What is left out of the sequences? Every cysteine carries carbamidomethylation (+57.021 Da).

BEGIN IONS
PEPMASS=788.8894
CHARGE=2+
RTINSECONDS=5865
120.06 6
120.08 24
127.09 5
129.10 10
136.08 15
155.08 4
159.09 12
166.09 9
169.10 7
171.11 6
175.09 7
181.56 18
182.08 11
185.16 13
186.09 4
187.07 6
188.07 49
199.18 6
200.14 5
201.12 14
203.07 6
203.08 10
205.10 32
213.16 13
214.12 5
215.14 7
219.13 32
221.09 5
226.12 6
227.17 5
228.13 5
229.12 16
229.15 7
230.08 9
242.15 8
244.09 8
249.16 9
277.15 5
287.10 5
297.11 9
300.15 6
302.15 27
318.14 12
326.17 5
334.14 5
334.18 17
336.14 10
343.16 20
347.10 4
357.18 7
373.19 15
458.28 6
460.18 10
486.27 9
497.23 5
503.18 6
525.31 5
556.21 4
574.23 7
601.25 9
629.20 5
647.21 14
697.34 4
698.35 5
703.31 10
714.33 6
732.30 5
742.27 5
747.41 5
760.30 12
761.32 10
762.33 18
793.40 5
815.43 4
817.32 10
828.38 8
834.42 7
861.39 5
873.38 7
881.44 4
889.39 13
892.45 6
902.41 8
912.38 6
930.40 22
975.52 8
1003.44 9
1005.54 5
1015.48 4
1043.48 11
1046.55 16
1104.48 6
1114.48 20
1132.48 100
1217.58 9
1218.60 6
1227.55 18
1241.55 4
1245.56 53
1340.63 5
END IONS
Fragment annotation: 1132.48 b12, 1245.56 b13, 219.13 y2, 1114.48 b12-H2O, 1227.55 b13-H2O, 373.19 b4, 201.12 y2-H2O, 889.39 b9, 203.08 b2, 486.27 b5, 244.09 internal GEG, 175.09 a2, 357.18 internal GGEI, 300.15 internal GEI, 458.28 a5, 120.06 y1, 1104.48 a12, 228.13 internal GLG, 1340.63 b14-H2O, 861.39 a9, 347.10 internal CGE
Match: AMIGLGCGEGGEIIVT
Match confidence: 99%
Competing matches: n/a
Modifications: only the fixed ones | Matched intensity: 32% | Backbone bonds with an ion: 8 of 15 | Source protein: Ubiquitin-like modifier-activating enzyme 1 (UBA1, P22314) | Order not shown by the fragments: A1-M2, I3-G4, G6-E9, G10-E12

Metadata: The biological material was derived from Homo sapiens. The proteins were cleaved with chymotrypsin. The spectra come from Orbitrap Eclipse, and fragmentation was by HCD.